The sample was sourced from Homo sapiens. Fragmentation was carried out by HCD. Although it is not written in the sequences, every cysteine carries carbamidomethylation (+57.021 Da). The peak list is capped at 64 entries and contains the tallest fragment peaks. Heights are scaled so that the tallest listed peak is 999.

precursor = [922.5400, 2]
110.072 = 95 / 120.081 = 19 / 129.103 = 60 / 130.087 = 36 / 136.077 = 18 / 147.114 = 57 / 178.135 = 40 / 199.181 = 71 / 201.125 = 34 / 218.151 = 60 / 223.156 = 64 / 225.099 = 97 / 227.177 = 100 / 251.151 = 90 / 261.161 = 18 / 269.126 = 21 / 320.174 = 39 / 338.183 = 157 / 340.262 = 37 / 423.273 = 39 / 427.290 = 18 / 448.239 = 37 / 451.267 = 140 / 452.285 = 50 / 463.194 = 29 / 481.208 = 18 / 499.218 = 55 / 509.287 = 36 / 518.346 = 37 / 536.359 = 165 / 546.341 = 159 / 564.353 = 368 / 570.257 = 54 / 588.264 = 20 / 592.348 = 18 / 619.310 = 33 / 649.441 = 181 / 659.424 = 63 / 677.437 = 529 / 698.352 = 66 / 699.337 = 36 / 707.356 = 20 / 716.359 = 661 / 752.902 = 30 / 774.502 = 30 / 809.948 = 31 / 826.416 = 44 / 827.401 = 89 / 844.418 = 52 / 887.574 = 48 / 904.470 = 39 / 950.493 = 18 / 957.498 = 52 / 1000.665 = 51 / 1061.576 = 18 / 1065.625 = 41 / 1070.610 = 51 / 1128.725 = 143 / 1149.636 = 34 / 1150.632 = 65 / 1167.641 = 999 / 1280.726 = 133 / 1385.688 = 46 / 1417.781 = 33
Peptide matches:
  LLLSHLPLLQPGNTEAK	0.99
Calculated monoisotopic mass: 1843.0567 Da | Error: +4.7 ppm | Organism: Homo sapiens | Precursor neutral mass: 1843.065 Da
Matched peaks:
110.072 = 95 <imm. H> / 120.081 = 19 <none> / 129.103 = 60 <y1-H2O> / 130.087 = 36 <y1-NH3> / 136.077 = 18 <none> / 147.114 = 57 <y1> / 178.135 = 40 <none> / 199.181 = 71 <a2> / 201.125 = 34 <y2-NH3> / 218.151 = 60 <y2> / 223.156 = 64 <int HL-CO> / 225.099 = 97 <int SH> / 227.177 = 100 <b2> / 251.151 = 90 <int HL> / 261.161 = 18 <none> / 269.126 = 21 <int PGN> / 320.174 = 39 <int LSH-H2O> / 338.183 = 157 <int LSH> / 340.262 = 37 <b3> / 423.273 = 39 <none> / 427.290 = 18 <b4> / 448.239 = 37 <y4> / 451.267 = 140 <int LLSH> / 452.285 = 50 <int PLLQ> / 463.194 = 29 <none> / 481.208 = 18 <none> / 499.218 = 55 <int PGNTE> / 509.287 = 36 <none> / 518.346 = 37 <none> / 536.359 = 165 <a5> / 546.341 = 159 <b5-H2O> / 564.353 = 368 <b5> / 570.257 = 54 <int PGNTEA> / 588.264 = 20 <none> / 592.348 = 18 <none> / 619.310 = 33 <y6> / 649.441 = 181 <a6> / 659.424 = 63 <b6-H2O> / 677.437 = 529 <b6> / 698.352 = 66 <y7-H2O> / 699.337 = 36 <y7-NH3> / 707.356 = 20 <none> / 716.359 = 661 <y7> / 752.902 = 30 <y14^2> / 774.502 = 30 <b7> / 809.948 = 31 <none> / 826.416 = 44 <y8-H2O> / 827.401 = 89 <y8-NH3> / 844.418 = 52 <y8> / 887.574 = 48 <b8> / 904.470 = 39 <none> / 950.493 = 18 <none> / 957.498 = 52 <y9> / 1000.665 = 51 <b9> / 1061.576 = 18 <none> / 1065.625 = 41 <none> / 1070.610 = 51 <none> / 1128.725 = 143 <b10> / 1149.636 = 34 <y11-H2O> / 1150.632 = 65 <none> / 1167.641 = 999 <y11> / 1280.726 = 133 <y12> / 1385.688 = 46 <none> / 1417.781 = 33 <y13>